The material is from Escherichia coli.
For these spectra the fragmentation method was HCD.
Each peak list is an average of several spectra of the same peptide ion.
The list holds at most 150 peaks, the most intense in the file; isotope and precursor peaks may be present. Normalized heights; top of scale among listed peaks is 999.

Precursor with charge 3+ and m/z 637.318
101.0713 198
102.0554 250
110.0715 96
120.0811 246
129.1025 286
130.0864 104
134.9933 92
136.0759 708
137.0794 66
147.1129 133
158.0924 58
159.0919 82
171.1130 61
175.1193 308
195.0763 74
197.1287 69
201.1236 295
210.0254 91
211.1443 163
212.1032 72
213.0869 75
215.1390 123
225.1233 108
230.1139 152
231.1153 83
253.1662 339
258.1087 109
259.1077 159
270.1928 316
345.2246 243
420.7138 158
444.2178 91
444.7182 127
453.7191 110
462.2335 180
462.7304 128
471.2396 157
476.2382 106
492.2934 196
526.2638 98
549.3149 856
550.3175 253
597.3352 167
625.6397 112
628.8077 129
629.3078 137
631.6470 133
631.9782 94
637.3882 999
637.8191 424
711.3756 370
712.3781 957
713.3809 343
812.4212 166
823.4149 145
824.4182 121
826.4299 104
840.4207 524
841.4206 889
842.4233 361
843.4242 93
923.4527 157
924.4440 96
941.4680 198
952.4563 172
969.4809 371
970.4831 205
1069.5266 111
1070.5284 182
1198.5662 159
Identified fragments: 175.1193 [y1 +R] | 345.2246 [y3 +GL] | 492.2934 [y4 +F] | 549.3149 [y5 +G] | 712.3781 [y6 +Y] | 841.4206 [y7 +E] | 969.4809 [y8 +Q] | 1070.5284 [y9 +T] | 270.1928 [b2 +LR] | 597.3352 [b5 +PET] | 711.3756 [b6 +N] | 840.4207 [b7 +E] | 420.7138 [b7 2+] | 941.4680 [b8 +T] | 471.2396 [b8 2+] | 1069.5266 [b9 +Q] | 1198.5662 [b10 +E] | 158.0924 [y1-NH3] | 952.4563 [y8-NH3] | 476.2382 [y8-H2O 2+] | 253.1662 [b2-NH3] | 923.4527 [b8-H2O] | 924.4440 [b8-NH3] | 462.2335 [b8-H2O 2+] | 526.2638 [b9-H2O 2+] | 812.4212 [a7] | 631.6470 [precursor-NH3 3+] | 171.1130 [int(GL)] | 212.1032 [int(TQ-H2O)] | 230.1139 [int(TQ)] | 258.1087 [int(QE)] | 101.0713 [Q immonium] | 102.0554 [E immonium] | 120.0811 [F immonium] | 136.0759 [Y immonium] | 137.0794 [Y immonium isotope] | 462.7304 [b8-H2O 2+ isotope] | 550.3175 [y5 isotope] | 631.9782 [precursor-NH3 3+ isotope] | 713.3809 [y6 isotope] | 842.4233 [y7 isotope] | 843.4242 [y7 2nd isotope] | 970.4831 [y8 isotope]
Candidate peptides:
* LRPETNETQEYGFGLR (prob. 99%)
Chemical formula: C83H128N24O28 | Calculated mass: 1908.9330 Da | Matched intensity: 71% | Order not fixed by the main ion series: L1-R2, P3-T5, G14-L15